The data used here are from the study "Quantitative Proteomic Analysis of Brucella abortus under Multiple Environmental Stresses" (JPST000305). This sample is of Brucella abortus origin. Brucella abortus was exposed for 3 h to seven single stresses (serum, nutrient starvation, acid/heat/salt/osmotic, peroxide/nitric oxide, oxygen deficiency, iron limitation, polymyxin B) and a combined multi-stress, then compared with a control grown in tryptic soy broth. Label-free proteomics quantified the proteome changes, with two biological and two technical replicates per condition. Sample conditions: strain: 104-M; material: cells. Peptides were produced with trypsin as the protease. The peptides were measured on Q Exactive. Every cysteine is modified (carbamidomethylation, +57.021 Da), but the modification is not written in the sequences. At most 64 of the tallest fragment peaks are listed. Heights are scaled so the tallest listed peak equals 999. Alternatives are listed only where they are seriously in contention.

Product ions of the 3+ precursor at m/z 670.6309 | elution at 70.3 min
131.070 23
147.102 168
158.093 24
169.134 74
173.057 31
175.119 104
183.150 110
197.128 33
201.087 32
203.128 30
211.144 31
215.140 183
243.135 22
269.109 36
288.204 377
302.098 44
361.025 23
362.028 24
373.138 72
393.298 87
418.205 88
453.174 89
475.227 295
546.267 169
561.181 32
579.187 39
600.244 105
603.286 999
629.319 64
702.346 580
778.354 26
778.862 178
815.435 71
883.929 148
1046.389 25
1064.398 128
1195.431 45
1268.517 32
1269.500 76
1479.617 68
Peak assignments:
* 175.119 = y(1) +R
* 418.205 = y(4) +GGE
* 475.227 = y(5) +G
* 546.267 = y(6) +A
* 603.286 = y(7) +G
* 702.346 = y(8) +V
* 815.435 = y(9) +I
* 173.057 = b(2) +GD
* 302.098 = b(3) +E
* 373.138 = b(4) +A
* 1064.398 = b(10)
* 1195.431 = b(11) +M
* 158.093 = y(1)-17
* 1046.389 = b(10)-18
* 201.087 = int EA
Peptide matches:
  GDEALCATMDMIVGAGGGER: 99%
Modifications: only the fixed ones | Formula: C79H132N24O31S3 | Precursor error: +2.8 ppm | Intensity explained: 57% | Backbone bonds with an ion: 11 of 19 | Protein: 3-oxoacyl-[acyl-carrier-protein] synthase 1 (BruAb1_0866, Q57DQ2)